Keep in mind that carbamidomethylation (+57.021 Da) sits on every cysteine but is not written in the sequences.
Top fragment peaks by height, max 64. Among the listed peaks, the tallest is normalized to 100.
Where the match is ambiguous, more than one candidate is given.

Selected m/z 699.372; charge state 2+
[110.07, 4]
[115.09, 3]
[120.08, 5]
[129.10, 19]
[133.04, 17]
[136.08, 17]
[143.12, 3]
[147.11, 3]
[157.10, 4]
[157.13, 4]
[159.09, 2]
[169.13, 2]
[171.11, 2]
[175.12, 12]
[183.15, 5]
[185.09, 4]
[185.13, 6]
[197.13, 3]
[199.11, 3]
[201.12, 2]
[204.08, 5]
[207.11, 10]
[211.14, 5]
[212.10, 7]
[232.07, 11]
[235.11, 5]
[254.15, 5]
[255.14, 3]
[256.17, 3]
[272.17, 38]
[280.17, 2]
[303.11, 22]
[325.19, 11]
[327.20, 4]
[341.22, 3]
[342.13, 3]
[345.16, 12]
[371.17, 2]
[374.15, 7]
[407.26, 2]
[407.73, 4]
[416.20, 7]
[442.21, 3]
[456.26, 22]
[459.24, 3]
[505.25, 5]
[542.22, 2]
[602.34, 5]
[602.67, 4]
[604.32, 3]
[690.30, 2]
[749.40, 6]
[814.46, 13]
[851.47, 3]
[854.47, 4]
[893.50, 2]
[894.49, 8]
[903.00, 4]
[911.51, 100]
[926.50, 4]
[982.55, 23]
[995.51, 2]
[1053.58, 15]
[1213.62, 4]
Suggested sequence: LACAAPPLVGWSR (99%)
Elemental formula: C63H100N18O16S | Calculated monoisotopic mass: 1396.7285 Da | Cleavages seen: 8 of 12 | From protein: Rhodopsin (RHO, P02699) | Residues: 165-177 | Taxon: Bos taurus | Measured neutral mass: 1396.729 Da | Order not shown by the fragments: L1-A2, P7-L8, G10-S12
Matched peaks:
ion	m/z
internal VG-CO	129.10
immonium C(cam)	133.04
internal VG	157.10
a2	157.13
immonium W	159.09
y1	175.12
internal PL-CO	183.15
b2	185.13
internal AC-CO	204.08
internal PL	211.14
internal AC	232.07
internal ACA	303.11
b3	345.16
internal ACAA	374.15
internal PPLV	407.26
y7²⁺	407.73
b4	416.20
y8²⁺	456.26
y4	505.25
y5	604.32
y7	814.46
y8-NH3	894.49
y8	911.51
y9	982.55
y10	1053.58
y11	1213.62

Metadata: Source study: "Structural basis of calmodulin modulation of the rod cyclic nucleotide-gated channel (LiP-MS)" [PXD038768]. The specimen is from Bos taurus. The sample: material: rod outer segment membranes. Protease used: trypsin. Recorded with HCD fragmentation (instrument: Orbitrap Exploris 480).